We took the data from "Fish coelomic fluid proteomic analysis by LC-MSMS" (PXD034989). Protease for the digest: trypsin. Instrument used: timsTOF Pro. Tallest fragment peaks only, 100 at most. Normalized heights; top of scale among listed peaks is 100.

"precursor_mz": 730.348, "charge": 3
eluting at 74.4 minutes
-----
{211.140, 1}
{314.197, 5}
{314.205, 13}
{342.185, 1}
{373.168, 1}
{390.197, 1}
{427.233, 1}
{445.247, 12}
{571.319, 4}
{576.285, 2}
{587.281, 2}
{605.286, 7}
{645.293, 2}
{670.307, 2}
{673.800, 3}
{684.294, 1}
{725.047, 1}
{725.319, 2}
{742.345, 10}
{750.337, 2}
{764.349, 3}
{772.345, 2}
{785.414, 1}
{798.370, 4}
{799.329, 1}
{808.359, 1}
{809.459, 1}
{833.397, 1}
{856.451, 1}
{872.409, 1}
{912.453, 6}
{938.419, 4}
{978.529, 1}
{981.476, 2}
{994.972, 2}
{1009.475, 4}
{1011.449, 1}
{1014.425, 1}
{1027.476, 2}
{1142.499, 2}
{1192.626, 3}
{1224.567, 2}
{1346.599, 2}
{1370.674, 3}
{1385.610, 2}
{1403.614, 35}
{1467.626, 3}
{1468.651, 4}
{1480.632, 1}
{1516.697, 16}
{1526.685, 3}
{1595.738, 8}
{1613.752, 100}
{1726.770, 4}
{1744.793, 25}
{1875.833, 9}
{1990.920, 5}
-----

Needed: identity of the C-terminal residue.
Lysine, symbol K.

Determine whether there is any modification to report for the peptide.
No modification to report.

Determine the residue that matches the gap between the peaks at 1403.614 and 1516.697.
The gap is 113.083, which matches leucine or isoleucine (L/I), residue mass 113.084.

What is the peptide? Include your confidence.
SIIMMPIGGFDDGLHSQNEK - confident

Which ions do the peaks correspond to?
390.197 = y3, 605.286 = y5, 742.345 = y6, 912.453 = y8, 1027.476 = y9, 1142.499 = y10, 645.293 = y11^2, 1346.599 = y12, 673.800 = y12^2, 1403.614 = y13, 1516.697 = y14, 1613.752 = y15, 1744.793 = y16, 1875.833 = y17, 938.419 = y17^2, 314.205 = b3, 445.247 = b4, 576.285 = b5, 373.168 = y3-17, 587.281 = y5-18, 725.319 = y6-17, 1009.475 = y9-18, 1385.610 = y13-18, 750.337 = y14-17^2, 1595.738 = y15-18, 798.370 = y15-18^2, 1726.770 = y16-18, 427.233 = b4-18, 342.185 = int MPI

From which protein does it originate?
Peptidase M20 dimerisation domain-containing protein (LOC110511684, A0A8C7TPS2, Oncorhynchus mykiss), residues 453 to 472; the same sequence is also encoded elsewhere (other genes: 8).

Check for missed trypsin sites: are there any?
Zero.